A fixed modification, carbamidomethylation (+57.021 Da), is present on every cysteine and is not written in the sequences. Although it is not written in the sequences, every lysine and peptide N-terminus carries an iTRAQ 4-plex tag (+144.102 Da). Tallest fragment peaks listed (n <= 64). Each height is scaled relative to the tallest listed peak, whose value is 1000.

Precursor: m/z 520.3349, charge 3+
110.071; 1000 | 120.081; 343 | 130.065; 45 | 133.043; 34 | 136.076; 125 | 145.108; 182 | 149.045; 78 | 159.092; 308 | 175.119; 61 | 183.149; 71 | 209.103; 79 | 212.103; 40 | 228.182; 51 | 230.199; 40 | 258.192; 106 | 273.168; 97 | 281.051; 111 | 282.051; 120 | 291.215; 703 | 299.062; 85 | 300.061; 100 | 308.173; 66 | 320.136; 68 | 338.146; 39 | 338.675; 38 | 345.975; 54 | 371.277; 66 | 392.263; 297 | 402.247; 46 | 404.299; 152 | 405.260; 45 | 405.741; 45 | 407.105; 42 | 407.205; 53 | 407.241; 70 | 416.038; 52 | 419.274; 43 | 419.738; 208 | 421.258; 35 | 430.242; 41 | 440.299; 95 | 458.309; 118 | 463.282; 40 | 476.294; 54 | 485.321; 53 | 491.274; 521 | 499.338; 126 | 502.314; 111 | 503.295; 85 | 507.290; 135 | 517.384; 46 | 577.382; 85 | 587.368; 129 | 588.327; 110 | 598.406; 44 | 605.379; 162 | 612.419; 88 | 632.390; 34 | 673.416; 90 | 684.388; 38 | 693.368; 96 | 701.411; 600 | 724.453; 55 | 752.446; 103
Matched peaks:
291.215	y1
404.299	y2
517.384	y3
258.192	b1
371.277	b2
499.338	b3
612.419	b4
230.199	a1
145.108	tag ion
Candidate: LLQIIDTTLLK
Est. probability: 90%
Matched intensity: 18% | Bonds covered: 7 of 10 | Order not shown by the fragments: I5-T8

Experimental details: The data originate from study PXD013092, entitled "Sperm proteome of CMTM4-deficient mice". The sample was taken from Mus musculus. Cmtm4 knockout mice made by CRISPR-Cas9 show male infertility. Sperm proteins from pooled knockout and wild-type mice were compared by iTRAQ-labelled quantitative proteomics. Sample conditions: material: sperm; itraq mix: Cmtm4 knockout and wild type. For digestion, trypsin was used. MS instrument: Q Exactive.